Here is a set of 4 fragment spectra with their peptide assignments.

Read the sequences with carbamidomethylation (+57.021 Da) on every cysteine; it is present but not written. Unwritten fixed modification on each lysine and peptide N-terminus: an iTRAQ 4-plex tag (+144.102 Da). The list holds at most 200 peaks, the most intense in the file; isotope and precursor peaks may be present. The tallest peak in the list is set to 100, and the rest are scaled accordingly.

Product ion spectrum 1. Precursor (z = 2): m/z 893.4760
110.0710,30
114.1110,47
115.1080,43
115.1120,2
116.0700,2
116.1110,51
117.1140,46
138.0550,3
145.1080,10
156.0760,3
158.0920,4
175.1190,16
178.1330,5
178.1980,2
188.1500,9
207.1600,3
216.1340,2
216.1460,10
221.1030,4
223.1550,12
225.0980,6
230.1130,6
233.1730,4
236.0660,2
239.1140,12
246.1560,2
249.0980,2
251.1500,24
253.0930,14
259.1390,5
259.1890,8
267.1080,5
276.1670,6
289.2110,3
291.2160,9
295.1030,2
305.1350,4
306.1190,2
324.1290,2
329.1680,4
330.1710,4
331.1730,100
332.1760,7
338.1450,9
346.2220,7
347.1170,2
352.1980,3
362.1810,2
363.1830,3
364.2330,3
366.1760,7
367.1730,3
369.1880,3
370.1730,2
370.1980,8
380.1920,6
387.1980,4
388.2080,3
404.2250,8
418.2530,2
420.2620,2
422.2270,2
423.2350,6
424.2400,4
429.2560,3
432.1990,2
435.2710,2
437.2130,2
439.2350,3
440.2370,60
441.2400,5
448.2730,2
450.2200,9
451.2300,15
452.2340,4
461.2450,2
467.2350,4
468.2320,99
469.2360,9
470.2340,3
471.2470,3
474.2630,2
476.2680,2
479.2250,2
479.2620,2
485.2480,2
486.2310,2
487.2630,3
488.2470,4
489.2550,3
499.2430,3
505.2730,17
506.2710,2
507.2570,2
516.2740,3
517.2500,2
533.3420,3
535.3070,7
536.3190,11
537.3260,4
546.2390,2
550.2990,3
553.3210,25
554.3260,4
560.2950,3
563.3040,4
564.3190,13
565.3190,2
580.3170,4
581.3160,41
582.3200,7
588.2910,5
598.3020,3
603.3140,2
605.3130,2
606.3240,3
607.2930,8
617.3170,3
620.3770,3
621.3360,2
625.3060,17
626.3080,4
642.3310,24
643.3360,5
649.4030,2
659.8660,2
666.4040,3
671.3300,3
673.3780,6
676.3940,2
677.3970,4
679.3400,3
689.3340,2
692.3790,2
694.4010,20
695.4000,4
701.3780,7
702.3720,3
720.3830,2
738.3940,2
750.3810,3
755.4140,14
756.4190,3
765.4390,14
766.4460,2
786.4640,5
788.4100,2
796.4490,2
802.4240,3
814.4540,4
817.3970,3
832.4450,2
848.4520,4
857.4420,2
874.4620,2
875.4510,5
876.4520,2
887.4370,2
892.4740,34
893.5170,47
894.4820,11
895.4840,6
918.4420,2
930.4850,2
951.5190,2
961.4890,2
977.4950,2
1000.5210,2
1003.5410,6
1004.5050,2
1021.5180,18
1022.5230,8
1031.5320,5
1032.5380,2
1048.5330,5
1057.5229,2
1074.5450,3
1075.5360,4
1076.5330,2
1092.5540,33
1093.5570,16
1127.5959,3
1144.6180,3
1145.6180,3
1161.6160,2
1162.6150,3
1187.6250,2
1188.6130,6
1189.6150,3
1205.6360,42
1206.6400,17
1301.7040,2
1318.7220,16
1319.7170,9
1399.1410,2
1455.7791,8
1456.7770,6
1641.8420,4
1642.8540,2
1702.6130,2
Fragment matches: 331.1730 b2, 468.2320 b3, 440.2370 a3, 116.1110 reporter, 114.1110 reporter, 117.1140 reporter, 115.1080 reporter, 1205.6360 y10, 581.3160 b4, 1092.5540 y9, 110.0710 imm H, 553.3210 a4, 642.3310 y5, 251.1500 internal HL, 694.4010 b5, 1021.5180 y8, 1206.6400 y10 isotope, 625.3060 y5-17, 505.2730 y4, 1093.5570 y9 isotope, 1318.7220 y11, 175.1190 y1, 451.2300 internal LAEH, 253.0930 internal DH, 755.4140 y6, 765.4390 b6, 223.1550 internal HL-28, 239.1140 internal HT, 216.1460 b1, 145.1080 whole tag, 338.1450 internal AEH, 469.2360 b3 isotope, 450.2200 b3-18, 188.1500 a1, 1319.7170 y11 isotope, 1455.7791 y12, 1022.5230 y8 isotope, 404.2250 y3, 366.1760 internal DHL, 332.1760 b2 isotope, 582.3200 b4 isotope, 1003.5410 a8, 1188.6130 y10-17, 1456.7770 y12 isotope, 225.0980 internal DH-28, 230.1130 internal TQ, 380.1920 internal EHL, 276.1670 y2, 259.1390 y2-17, 875.4510 y7-17, 643.3360 y5 isotope, 441.2400 a3 isotope, 267.1080 internal EH, 1031.5320 b8, 221.1030 internal HT-18, 554.3260 a4 isotope, 563.3040 b4-18, 387.1980 y3-17, 488.2470 y4-17, 695.4000 b5 isotope, 626.3080 y5-17 isotope, 452.2340 internal LAEH isotope, 158.0920 y1-17, 1075.5360 y9-17, 352.1980 internal LHT, 1144.6180 b9, 364.2330 internal HLL, 516.2740 b8^2+, 388.2080 internal HLH, 1074.5450 y9-18, 367.1730 internal HTQ, 1145.6180 b9 isotope, 489.2550 internal HLHT, 487.2630 y4-18, 1189.6150 y10-17 isotope, 756.4190 y6 isotope, 666.4040 a5, 738.3940 y6-17, 876.4520 y7-17 isotope, 1032.5380 b8 isotope, 874.4620 y7-18, 1187.6250 y10-18, 659.8660 y11^2+, 362.1810 internal EHL-18, 435.2710 internal HLLA, 479.2620 internal DHLL, 517.2500 internal EHLH, 115.1120 reporter, 1301.7040 y11-17, 766.4460 b6 isotope, 249.0980 internal EH-18, 1076.5330 y9-17 isotope, 676.3940 b5-18
Proposed sequence: ADHLLAEHLHTQTR - 99%
Monoisotopic mass: 1784.9404 Da
Matched intensity: 73%
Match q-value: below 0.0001
Observed mass: 1784.937 Da

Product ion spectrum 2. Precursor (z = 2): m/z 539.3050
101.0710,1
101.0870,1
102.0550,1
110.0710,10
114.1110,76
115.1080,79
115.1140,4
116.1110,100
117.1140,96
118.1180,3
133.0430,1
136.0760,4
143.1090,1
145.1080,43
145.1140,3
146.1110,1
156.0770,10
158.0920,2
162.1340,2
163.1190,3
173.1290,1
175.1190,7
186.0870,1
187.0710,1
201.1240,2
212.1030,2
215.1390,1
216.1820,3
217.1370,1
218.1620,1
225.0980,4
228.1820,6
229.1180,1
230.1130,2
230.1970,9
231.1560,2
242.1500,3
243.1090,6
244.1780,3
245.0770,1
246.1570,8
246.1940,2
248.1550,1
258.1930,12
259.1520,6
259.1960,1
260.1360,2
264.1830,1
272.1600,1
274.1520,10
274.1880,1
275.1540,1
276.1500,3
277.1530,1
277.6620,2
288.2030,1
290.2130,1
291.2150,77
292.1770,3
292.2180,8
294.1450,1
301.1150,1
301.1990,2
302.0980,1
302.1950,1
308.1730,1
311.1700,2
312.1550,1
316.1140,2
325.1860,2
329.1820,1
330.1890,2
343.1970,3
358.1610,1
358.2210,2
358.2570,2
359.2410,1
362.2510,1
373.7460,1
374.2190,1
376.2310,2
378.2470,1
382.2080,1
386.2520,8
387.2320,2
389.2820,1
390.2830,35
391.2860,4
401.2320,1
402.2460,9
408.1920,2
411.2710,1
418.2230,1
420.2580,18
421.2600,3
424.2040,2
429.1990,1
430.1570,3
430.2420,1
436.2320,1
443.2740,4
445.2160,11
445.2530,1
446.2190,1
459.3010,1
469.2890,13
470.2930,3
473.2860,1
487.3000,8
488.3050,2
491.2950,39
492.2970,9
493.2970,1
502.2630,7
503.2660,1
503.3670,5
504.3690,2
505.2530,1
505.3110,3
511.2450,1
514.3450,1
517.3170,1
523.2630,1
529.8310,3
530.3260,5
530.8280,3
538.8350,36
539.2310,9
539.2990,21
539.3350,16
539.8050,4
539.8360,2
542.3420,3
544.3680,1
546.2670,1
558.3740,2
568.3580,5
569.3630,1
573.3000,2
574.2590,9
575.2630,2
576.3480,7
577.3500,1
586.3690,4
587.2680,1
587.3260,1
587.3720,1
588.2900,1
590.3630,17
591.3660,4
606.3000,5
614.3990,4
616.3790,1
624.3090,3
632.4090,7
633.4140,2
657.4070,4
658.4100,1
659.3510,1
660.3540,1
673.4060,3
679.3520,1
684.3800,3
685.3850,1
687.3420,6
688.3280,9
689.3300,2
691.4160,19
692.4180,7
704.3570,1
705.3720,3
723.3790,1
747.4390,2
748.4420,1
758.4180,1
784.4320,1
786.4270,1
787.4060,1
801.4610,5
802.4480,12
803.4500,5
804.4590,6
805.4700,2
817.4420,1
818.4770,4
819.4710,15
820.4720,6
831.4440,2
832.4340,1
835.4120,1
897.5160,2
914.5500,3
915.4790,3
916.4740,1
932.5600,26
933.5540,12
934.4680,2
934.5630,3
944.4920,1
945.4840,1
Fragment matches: 116.1110 reporter, 117.1140 reporter, 115.1080 reporter, 291.2150 y1, 114.1110 reporter, 145.1080 whole tag, 390.2830 y2, 274.1520 b1, 688.3280 b5, 487.3000 y3-18, 246.1570 a1, 292.2180 y1 isotope, 502.2630 b3, 576.3480 y4, 804.4590 y6, 115.1140 reporter, 391.2860 y2 isotope, 118.1180 reporter isotope, 505.3110 y3, 488.3050 y3-18 isotope, 689.3300 b5 isotope, 387.2320 b2, 573.3000 b4, 146.1110 whole tag isotope, 359.2410 a2, 503.2660 b3 isotope, 275.1540 b1 isotope, 274.1880 y1-17, 577.3500 y4 isotope, 302.0980 internal DAD, 102.0550 imm E
Proposed sequence: EIDADVK - 99%
Monoisotopic mass: 1076.5957 Da
Matched intensity: 48%
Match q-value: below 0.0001
Observed mass: 1076.595 Da

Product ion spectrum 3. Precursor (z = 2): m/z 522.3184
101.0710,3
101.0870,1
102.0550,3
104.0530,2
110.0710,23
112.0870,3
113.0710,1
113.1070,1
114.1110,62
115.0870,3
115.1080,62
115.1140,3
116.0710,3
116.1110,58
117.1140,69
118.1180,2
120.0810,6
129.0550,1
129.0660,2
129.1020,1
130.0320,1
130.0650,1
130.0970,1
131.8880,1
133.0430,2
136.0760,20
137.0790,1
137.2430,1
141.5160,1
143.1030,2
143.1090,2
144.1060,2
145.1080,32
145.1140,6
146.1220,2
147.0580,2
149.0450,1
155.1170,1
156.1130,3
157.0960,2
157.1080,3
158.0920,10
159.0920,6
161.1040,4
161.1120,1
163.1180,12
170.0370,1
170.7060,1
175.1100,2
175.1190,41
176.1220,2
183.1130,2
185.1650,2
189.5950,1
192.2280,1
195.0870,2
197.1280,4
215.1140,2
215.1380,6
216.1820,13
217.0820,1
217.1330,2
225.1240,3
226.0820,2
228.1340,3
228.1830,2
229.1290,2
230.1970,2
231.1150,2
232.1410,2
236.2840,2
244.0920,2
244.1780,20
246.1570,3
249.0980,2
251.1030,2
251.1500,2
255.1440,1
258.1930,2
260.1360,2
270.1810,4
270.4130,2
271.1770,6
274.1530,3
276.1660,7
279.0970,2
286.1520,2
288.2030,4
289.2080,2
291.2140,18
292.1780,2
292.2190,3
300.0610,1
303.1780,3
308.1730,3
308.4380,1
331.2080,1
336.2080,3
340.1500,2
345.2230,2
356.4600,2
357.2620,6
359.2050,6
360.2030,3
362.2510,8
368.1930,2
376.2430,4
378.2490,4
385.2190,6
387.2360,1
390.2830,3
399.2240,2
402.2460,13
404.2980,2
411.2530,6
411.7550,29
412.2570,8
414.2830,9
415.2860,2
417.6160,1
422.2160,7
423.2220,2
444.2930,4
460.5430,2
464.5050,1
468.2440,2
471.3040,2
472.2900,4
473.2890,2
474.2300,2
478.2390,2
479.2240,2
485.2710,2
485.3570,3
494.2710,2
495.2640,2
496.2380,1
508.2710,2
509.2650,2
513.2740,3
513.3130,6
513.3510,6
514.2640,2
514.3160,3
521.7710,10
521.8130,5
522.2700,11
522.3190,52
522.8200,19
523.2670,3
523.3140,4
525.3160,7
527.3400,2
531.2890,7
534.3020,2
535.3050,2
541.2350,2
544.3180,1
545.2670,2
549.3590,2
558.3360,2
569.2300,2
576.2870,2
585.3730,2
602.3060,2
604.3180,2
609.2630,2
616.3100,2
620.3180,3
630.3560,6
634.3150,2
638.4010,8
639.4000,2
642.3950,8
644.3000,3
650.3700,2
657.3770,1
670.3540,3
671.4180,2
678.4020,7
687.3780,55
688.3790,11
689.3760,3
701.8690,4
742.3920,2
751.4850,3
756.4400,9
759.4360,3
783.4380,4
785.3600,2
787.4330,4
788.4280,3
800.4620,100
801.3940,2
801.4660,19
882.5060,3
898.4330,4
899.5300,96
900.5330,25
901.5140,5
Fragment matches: 800.4620 y7, 117.1140 reporter, 115.1080 reporter, 114.1110 reporter, 116.1110 reporter, 687.3780 y6, 522.3190 precursor^2+, 175.1190 y1, 145.1080 whole tag, 244.1780 b1, 801.4660 y7 isotope, 522.8200 precursor^2+ isotope, 216.1820 a1, 402.2460 y3, 688.3790 y6 isotope, 158.0920 y1-17, 414.2830 b3, 756.4400 b6, 642.3950 b5, 531.2890 y4, 513.3130 precursor-18^2+, 271.1770 y2-17, 630.3560 y5, 357.2620 b2, 513.3510 b4, 385.2190 y3-17, 288.2030 y2, 783.4380 y7-17, 270.1810 internal IGV, 112.0870 imm R-17, 485.3570 a4, 102.0550 imm E, 228.1340 internal NL, 157.1080 y1-18, 513.2740 y4-18, 689.3760 y6 2nd isotope, 670.3540 y6-17, 115.1140 reporter, 226.0820 internal EN-18, 244.0920 internal EN, 514.2640 y4-17, 399.2240 internal IGVE, 157.0960 internal GV, 118.1180 reporter isotope, 415.2860 b3 isotope, 289.2080 y2 isotope, 176.1220 y1 isotope, 129.1020 internal GV-28
Proposed sequence: VIGVENLR - 99%
Monoisotopic mass: 1042.6257 Da
Matched intensity: 56%
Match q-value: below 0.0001
Observed mass: 1042.622 Da

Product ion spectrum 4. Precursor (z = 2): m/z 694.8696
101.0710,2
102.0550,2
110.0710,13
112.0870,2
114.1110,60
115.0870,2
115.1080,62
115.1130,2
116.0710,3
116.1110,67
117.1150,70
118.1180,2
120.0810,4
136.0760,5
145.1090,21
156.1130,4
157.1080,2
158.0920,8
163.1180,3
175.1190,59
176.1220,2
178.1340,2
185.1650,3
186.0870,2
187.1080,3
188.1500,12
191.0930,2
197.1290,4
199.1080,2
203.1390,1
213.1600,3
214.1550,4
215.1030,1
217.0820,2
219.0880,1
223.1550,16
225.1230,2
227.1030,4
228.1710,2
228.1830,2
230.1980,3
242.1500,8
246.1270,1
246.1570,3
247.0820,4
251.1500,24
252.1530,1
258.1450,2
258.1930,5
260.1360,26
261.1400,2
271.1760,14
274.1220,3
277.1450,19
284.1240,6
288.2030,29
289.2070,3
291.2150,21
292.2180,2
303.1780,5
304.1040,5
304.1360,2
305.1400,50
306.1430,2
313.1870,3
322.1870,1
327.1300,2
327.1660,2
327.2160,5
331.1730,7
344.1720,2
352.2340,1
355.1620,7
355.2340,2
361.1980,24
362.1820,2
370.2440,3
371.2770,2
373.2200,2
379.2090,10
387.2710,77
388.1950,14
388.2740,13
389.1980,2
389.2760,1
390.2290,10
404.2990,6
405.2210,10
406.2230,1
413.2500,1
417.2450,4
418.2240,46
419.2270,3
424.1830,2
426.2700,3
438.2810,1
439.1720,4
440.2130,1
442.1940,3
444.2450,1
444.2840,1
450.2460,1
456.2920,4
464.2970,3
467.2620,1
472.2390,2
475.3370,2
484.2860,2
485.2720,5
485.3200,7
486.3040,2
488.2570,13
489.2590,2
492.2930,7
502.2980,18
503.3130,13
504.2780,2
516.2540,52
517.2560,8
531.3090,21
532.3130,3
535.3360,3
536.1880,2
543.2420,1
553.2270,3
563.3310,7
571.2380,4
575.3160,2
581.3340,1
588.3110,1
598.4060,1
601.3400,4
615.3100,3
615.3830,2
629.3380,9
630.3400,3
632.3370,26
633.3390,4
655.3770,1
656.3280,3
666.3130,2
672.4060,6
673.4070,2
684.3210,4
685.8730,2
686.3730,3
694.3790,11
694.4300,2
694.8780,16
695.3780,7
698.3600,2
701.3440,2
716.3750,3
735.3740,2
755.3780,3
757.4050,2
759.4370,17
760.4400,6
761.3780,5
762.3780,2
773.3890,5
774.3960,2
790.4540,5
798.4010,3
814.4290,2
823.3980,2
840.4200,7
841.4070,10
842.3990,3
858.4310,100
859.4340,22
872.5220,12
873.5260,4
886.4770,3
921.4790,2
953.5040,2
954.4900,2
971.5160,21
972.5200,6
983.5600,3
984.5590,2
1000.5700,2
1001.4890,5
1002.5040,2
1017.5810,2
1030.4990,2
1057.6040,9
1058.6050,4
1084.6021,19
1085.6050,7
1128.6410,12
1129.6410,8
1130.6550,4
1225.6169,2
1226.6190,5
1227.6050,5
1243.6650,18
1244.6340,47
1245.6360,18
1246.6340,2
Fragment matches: 858.4310 y8, 117.1150 reporter, 116.1110 reporter, 115.1080 reporter, 114.1110 reporter, 175.1190 y1, 305.1400 b1, 418.2240 b2, 288.2030 y2, 632.3370 y6, 859.4340 y8 isotope, 971.5160 y9, 531.3090 b3, 145.1090 whole tag, 1084.6021 y10, 277.1450 a1, 271.1760 y2-17, 503.3130 a3, 841.4070 y8-17, 390.2290 a2, 158.0920 y1-17, 1085.6050 y10 isotope, 840.4200 y8-18, 355.1620 internal PEGA, 972.5200 y9 isotope, 284.1240 internal PEG, 761.3780 y7, 633.3390 y6 isotope, 571.2380 internal PEGASE, 417.2450 y3, 419.2270 b2 isotope, 532.3130 b3 isotope, 289.2070 y2 isotope, 615.3100 y6-17, 442.1940 internal PEGAS, 306.1430 b1 isotope, 954.4900 b8-18, 504.2780 y4, 102.0550 imm E, 112.0870 imm R-17, 176.1220 y1 isotope, 757.4050 b5, 115.1130 reporter, 953.5040 y9-18, 762.3780 y7 isotope, 157.1080 y1-18, 814.4290 b6, 575.3160 y5, 118.1180 reporter isotope
Proposed sequence: CLLPEGASELR - 99%
Monoisotopic mass: 1387.7251 Da
Matched intensity: 49%
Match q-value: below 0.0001
Observed mass: 1387.725 Da

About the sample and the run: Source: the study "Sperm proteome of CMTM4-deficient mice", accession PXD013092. Derived from Mus musculus. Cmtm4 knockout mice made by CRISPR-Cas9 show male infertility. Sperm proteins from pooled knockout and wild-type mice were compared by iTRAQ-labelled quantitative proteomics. The proteins underwent trypsin digestion. Instrument: Q Exactive.